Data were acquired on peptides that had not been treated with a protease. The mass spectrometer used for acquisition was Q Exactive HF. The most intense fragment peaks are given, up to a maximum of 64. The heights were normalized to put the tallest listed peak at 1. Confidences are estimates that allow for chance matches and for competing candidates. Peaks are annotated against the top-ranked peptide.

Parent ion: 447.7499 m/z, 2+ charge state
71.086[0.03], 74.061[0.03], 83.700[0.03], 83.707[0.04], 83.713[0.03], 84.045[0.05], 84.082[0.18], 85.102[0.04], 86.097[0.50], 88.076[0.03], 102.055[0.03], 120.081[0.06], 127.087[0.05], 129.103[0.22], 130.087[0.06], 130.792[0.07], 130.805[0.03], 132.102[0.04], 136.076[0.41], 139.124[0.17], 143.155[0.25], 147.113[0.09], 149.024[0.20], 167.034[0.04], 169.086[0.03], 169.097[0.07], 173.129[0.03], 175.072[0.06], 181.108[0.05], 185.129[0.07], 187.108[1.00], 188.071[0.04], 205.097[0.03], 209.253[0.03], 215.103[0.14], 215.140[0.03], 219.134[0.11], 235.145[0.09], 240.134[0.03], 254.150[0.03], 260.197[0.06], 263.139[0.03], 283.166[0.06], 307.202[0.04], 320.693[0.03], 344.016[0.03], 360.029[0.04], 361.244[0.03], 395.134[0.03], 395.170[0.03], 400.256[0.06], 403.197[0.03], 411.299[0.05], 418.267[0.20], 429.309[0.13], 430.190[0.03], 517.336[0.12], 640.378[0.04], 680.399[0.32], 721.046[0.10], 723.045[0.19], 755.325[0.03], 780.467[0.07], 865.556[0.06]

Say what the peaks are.
147.113 [y1], 260.197 [y2], 361.244 [y3], 418.267 [y4], 517.336 [y5], 680.399 [y6], 215.103 [b2], 129.103 [y1-H2O], 130.087 [y1-NH3], 400.256 [y4-H2O], 187.108 [a2], 215.140 [internal TL], 235.145 [internal VY-CO], 263.139 [internal VY], 74.061 [imm. T], 84.082 [imm. K-NH3], 86.097 [imm. L/I], 136.076 [imm. Y]

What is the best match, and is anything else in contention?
{"DVYVGTLK": "99%"}

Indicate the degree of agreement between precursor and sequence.
The calculated m/z is 447.7502, so the error is -0.7 ppm.

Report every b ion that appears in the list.
b2.